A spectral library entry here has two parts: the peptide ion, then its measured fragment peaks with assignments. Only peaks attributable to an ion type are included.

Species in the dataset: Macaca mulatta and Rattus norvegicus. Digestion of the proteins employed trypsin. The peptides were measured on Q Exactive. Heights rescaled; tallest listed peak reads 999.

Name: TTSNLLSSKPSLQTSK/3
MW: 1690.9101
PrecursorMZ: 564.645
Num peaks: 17
129.102 999 y1-H2O
130.086 625 y1-NH3
147.112 302 y1
175.106 274 a2
185.091 199 b2-H2O
203.102 214 b2
216.134 231 y2-H2O
234.144 240 y2
262.139 57 a3
315.165 261 internal SNL
335.192 59 y3
588.333 61 y11++
745.415 140 y14++
760.417 664 y7
888.512 55 y8
1062.573 364 y10
1175.652 131 y11
Posterior probability: 0.99

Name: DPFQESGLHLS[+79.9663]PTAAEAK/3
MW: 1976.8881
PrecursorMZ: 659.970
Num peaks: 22
147.113 373 y1
185.092 999 a2
200.138 94 y2-H2O
201.124 123 y2-NH3
213.086 522 b2
218.150 584 y2
254.113 754 internal AAE-H2O
272.124 154 internal AAE
329.183 119 y3-H2O
342.145 133 b3-H2O
347.192 151 y3
360.151 278 b3
418.229 214 y4
552.757 161 y10++
687.366 584 y7
696.858 184 y14-H3PO4++
736.846 128 y14-H2O++
756.390 219 y8-H3PO4
801.366 210 y15-NH3++
834.421 122 y16-H3PO4++
869.472 309 y9-H3PO4
1006.524 134 y10-H3PO4
Posterior probability: 0.99

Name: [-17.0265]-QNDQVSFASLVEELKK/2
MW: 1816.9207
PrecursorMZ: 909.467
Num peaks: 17
129.102 571 y1-H2O
147.112 215 y1
201.122 99 internal SL
244.093 125 internal DQ
275.207 109 y2
323.095 117 b3-H2O
341.108 600 b3
358.134 499 internal NDQ
372.173 96 internal EEL
469.165 659 b4
540.239 146 a5
568.235 329 b5
646.377 136 y5
945.563 202 y8
1016.585 589 y9
1163.667 207 y10
1250.695 999 y11
Posterior probability: 0.99